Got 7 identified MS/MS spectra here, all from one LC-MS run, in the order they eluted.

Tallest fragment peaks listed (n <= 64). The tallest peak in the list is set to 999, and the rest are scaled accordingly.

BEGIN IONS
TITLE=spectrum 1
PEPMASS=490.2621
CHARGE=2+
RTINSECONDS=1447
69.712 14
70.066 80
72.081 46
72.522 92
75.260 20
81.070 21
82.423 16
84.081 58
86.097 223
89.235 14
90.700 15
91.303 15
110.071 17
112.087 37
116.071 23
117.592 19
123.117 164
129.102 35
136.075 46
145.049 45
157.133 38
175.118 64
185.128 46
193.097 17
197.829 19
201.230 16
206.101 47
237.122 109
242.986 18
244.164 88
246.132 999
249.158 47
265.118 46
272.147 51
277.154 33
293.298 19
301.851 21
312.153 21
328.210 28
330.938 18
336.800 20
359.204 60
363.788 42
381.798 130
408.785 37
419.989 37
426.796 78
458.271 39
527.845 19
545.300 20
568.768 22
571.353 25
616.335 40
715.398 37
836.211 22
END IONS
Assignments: 175.118 is y1, 545.300 is y5, 616.335 is y6, 715.398 is y7, 265.118 is b2, 237.122 is a2, 72.081 is imm. V, 112.087 is imm. R-NH3, 136.075 is imm. Y
Match: TYVAVEAAR
Conf.: probable, 90%

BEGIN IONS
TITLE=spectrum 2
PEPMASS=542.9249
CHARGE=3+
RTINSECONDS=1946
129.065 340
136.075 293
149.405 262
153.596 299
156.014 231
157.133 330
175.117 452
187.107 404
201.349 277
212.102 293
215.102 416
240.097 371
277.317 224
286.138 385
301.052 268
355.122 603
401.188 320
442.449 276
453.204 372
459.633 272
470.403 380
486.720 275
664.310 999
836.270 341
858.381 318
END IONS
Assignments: 175.117 is y1, 664.310 is y5, 401.188 is y6 2+, 858.381 is y7, 486.720 is y8 2+, 240.097 is b2-NH3, 355.122 is b3-NH3, 453.204 is b4-H2O, 187.107 is DV-CO internal, 215.102 is DV internal, 286.138 is DVA internal
Match: QQDVALNGHSLEC(cam)R
Conf.: probable, 90%

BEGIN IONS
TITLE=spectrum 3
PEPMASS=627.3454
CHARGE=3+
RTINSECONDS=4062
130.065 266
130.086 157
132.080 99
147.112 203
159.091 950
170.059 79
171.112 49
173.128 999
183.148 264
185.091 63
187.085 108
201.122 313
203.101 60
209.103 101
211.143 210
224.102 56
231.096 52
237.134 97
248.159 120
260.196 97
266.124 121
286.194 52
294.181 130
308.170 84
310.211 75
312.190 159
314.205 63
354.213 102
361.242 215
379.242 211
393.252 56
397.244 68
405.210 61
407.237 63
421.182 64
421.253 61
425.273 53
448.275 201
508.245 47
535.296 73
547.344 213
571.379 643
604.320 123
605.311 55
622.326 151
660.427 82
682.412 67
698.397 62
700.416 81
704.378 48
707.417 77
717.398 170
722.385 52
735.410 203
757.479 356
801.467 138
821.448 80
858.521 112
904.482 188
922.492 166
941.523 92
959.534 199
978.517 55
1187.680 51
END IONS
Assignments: 147.112 is y1, 260.196 is y2, 361.242 is y3, 571.379 is y5, 286.194 is y5 2+, 700.416 is y6, 801.467 is y7, 959.534 is y9, 171.112 is b2, 407.237 is b4, 535.296 is b5, 622.326 is b6, 735.410 is b7, 978.517 is b9, 130.086 is y1-NH3, 682.412 is y6-H2O, 941.523 is y9-H2O, 604.320 is b6-H2O, 717.398 is b7-H2O, 379.242 is a4, 707.417 is a7, 183.148 is PL-CO internal, 185.091 is TT-H2O internal, 203.101 is TT internal, 211.143 is PL internal, 231.096 is TE internal, 237.134 is VH internal, 266.124 is HQ internal, 294.181 is PLT-H2O internal, 312.190 is PLT internal, 425.273 is PLTL internal, 159.091 is imm. W
Match: LGVHQSLWGTTEPLTLK
Conf.: confident, 99%
Likely co-fragmented peptide: SLIAVHAETVTPIVSLTK/3 at m/z 627.03, with 201.122 is b2, 248.159 is y2, 314.205 is b3, 448.275 is y4, 547.344 is y5, 660.427 is y6, 757.479 is y7, 821.448 is b8, 858.521 is y8, 922.492 is b9, 1187.680 is y11

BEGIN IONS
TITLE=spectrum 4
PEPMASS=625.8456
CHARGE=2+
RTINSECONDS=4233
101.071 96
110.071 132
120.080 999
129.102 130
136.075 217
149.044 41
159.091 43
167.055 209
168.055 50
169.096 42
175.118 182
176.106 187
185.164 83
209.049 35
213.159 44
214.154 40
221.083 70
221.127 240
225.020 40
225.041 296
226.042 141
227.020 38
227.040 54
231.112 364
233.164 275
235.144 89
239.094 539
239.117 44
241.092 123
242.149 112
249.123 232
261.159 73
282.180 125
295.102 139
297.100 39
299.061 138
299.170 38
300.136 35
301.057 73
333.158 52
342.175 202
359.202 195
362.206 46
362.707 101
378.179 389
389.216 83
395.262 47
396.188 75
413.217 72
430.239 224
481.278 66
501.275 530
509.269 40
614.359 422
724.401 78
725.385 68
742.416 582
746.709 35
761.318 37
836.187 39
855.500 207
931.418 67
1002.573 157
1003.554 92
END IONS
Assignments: 175.118 is y1, 359.202 is y3, 430.239 is y4, 501.275 is y5, 614.359 is y6, 742.416 is y7, 855.500 is y8, 1002.573 is y9, 249.123 is b2, 396.188 is b3, 509.269 is b4, 342.175 is y3-NH3, 299.170 is y6-NH3 2+, 724.401 is y7-H2O, 725.385 is y7-NH3, 362.707 is y7-H2O 2+, 231.112 is b2-H2O, 378.179 is b3-H2O, 221.127 is a2, 481.278 is a4, 169.096 is AP internal, 214.154 is IQ-CO internal, 233.164 is FI-CO internal, 242.149 is IQ internal, 261.159 is FI internal, 362.206 is TFI internal, 389.216 is FIQ internal, 101.071 is imm. Q, 120.080 is imm. F
Match: FTFIQIAAPSR
Conf.: confident, 99%

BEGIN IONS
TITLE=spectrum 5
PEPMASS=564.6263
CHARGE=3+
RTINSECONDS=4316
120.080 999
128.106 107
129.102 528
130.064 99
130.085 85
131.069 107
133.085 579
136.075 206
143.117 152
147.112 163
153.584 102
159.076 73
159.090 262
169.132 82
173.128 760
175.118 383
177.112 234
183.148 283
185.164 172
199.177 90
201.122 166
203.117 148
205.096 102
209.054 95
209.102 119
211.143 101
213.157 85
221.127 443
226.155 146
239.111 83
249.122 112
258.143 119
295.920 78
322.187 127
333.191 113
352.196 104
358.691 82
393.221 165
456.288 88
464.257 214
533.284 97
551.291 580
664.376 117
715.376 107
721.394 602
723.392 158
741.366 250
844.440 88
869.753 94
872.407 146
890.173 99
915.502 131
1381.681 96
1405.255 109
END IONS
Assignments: 175.118 is y1, 322.187 is y2, 393.221 is y3, 464.257 is y4, 551.291 is y5, 664.376 is y6, 721.394 is y7, 352.196 is b3, 741.366 is b7, 872.407 is b8, 533.284 is y5-H2O, 258.143 is GLS internal, 120.080 is imm. F
Match: LTHNFGAMVGLSAAFR
Conf.: confident, 99%

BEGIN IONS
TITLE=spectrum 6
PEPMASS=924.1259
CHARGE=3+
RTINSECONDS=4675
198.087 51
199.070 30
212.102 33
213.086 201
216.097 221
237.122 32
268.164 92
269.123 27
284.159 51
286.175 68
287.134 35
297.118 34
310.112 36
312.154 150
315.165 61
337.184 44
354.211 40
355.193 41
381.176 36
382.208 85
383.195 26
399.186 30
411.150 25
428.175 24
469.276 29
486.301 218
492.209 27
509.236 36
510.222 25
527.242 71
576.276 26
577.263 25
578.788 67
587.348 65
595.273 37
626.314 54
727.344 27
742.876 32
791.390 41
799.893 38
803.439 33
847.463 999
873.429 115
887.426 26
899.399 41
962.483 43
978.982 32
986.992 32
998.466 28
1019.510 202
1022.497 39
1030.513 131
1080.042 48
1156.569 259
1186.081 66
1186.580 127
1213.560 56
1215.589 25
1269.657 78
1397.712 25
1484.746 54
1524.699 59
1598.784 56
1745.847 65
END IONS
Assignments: 486.301 is y4, 587.348 is y5, 847.463 is y7, 962.483 is y8, 1019.510 is y9, 1156.569 is y10, 578.788 is y10 2+, 1269.657 is y11, 1397.712 is y12, 1484.746 is y13, 742.876 is y13 2+, 1598.784 is y14, 799.893 is y14 2+, 1745.847 is y15, 873.429 is y15 2+, 986.992 is y17 2+, 1030.513 is y18 2+, 1080.042 is y19 2+, 1186.081 is y21 2+, 286.175 is b3, 469.276 is y4-NH3, 791.390 is y14-NH3 2+, 268.164 is b3-H2O, 382.208 is b4-H2O, 383.195 is b4-NH3, 595.273 is b6-NH3, 198.087 is TN-H2O internal, 212.102 is NP internal, 213.086 is PD internal, 216.097 is TN internal, 269.123 is ATN-H2O internal, 287.134 is ATN internal, 310.112 is HGD internal, 312.154 is PDV internal, 315.165 is VSQ internal, 399.186 is PDVS internal, 428.175 is TNPD internal, 527.242 is PDVSQ internal, 626.314 is PDVSQV internal, 1186.580 is y21 2+ M+1
Match: LATNPDVSQVFNSQIHGDPYTPTLR
Conf.: confident, 99%

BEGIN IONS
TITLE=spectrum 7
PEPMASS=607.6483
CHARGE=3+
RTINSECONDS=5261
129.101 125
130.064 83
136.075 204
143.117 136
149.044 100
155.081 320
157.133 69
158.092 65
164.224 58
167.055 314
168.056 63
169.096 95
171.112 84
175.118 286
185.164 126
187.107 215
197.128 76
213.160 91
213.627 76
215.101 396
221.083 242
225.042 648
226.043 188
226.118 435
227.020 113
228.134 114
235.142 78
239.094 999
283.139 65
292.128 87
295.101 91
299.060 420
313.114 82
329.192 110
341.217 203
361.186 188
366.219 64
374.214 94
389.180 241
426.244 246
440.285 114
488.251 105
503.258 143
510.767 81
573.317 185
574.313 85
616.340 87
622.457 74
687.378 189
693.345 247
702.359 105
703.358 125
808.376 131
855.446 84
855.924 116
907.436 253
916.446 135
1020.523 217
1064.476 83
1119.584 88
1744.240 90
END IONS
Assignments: 175.118 is y1, 693.345 is y5, 808.376 is y6, 907.436 is y7, 1020.523 is y8, 510.767 is y8 2+, 1119.584 is y9, 503.258 is y13 3+, 215.101 is b2, 702.359 is b7, 158.092 is y1-NH3, 187.107 is a2, 226.118 is PGA internal, 292.128 is GAY internal, 389.180 is PGAY internal, 488.251 is PGAYV internal, 136.075 is imm. Y
Match: VDVPGAYVLVDHSFFR
Conf.: probable, 90%

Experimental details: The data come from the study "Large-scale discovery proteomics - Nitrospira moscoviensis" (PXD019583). Sample from Nitrospira moscoviensis. The sample: run type: fraction series; strain: M-1; genome: NZ_CP011801.1; material: cells; medium: NOB mineral salts medium with nitrite; setting: membrane bioreactor, steady state; extract: soluble protein fraction, high pH reversed-phase fractionated; fraction: high pH fraction 8. Digestion of the proteins employed trypsin. The measurements were made on Q Exactive.